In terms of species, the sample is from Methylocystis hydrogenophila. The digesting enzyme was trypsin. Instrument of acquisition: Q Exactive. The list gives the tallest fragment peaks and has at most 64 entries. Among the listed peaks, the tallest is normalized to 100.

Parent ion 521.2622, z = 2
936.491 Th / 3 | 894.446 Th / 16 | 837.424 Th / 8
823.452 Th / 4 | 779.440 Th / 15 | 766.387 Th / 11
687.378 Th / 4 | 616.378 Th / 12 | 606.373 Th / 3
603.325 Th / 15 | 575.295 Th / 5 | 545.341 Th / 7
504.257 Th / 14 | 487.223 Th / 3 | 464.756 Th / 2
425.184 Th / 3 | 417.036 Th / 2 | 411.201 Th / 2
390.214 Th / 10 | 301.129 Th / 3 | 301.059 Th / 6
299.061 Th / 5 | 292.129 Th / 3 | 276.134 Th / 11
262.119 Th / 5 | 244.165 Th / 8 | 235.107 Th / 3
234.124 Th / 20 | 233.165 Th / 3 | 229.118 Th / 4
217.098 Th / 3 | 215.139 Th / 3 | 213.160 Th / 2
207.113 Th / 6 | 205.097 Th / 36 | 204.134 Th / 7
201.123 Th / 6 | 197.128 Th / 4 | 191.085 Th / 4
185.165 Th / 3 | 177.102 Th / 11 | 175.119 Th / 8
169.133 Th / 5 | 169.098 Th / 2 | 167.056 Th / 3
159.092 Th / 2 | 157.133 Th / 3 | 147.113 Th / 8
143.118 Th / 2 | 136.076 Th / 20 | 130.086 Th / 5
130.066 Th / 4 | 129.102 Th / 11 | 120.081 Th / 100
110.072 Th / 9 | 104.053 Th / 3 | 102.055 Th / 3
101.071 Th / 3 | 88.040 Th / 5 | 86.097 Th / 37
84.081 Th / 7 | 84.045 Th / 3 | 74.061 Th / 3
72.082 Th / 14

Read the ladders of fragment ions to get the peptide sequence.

The precursor, m/z 521.2622 with charge state 2+, has neutral mass 1040.510 Da.

Reading the y ions from the C-terminus, with water plus a proton (19.018) as the start:
y1 147.113: +128.095 = K
y2 204.134: +57.021 = G
y3 390.214: +186.080 = W
y4 504.257: +114.043 = N
y5 603.325: +99.068 = V
y6 766.387: +163.062 = Y
y7 837.424: +71.037 = A
y8 894.446: +57.022 = G
Intact peptide (MH+) less the final y ion: 147.07 = F

b ladder, starting at 1.007 for a proton, read from the N-terminus:
b2 205.097: +204.090 = a gap that could be F + G
b3 276.134: +71.037 = A

The peptide comes out as FGAYVNWGK, calculated mass 1040.508 Da.

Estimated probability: 99%
Marked peaks: 72.082 imm(V); 84.081 imm(K-NH3); 120.081 imm(F); 129.102 y1-H2O; 130.086 y1-NH3; 136.076 imm(Y); 147.113 y1; 159.092 imm(W); 177.102 a2; 204.134 y2; 205.097 b2; 207.113 int(AY-CO); 235.107 int(AY); 276.134 b3; 292.129 int(GAY); 301.129 int(NW); 390.214 y3; 504.257 y4; 603.325 y5; 766.387 y6; 837.424 y7; 894.446 y8